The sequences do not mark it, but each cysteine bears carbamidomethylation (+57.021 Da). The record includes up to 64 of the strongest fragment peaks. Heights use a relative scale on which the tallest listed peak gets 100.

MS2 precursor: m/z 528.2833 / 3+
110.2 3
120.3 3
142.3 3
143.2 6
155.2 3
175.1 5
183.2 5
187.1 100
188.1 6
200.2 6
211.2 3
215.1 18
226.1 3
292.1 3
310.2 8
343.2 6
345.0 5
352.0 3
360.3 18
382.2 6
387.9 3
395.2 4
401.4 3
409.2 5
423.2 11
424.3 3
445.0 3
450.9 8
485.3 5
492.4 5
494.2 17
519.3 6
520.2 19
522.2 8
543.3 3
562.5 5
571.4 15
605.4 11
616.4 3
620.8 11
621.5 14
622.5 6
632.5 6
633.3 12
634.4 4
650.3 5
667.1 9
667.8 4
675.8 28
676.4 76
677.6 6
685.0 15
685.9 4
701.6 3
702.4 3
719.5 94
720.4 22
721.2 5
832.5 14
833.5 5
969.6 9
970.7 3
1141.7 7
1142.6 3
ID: TIQVGDHLPQATFR, very strong
Modified residues: none
Mass error: +1.1 ppm
Matched intensity: 59%
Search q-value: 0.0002
Neutral mass: 1581.828 Da
Stretches of unproven order: T1-I2, G5-D6, P9-Q10, T12-F13
Matched peaks: 110.2 = imm H; 120.3 = imm F; 175.1 = y1; 187.1 = a2; 215.1 = b2; 343.2 = b3; 360.3 = y6(2+); 423.2 = y3; 485.3 = y8(2+); 494.2 = y4; 522.2 = p-H2O(3+); 571.4 = y10(2+); 605.4 = y5-NH3; 620.8 = y11(2+); 675.8 = y12-H2O(2+); 685.0 = y12(2+); 719.5 = y6; 720.4 = y6 13C; 832.5 = y7; 833.5 = y7 13C; 969.6 = y8; 970.7 = y8 13C; 1141.7 = y10

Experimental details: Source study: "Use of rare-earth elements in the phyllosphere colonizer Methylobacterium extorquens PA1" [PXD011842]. The sample was prepared from Methylorubrum extorquens PA1. Experimental condition: strain: PA1; material: bacterial cells. Proteins were proteolysed with trypsin. Fragmentation by HCD; spectra measured on Orbitrap Fusion. MS2 resolution: low (0.5 m/z tolerance).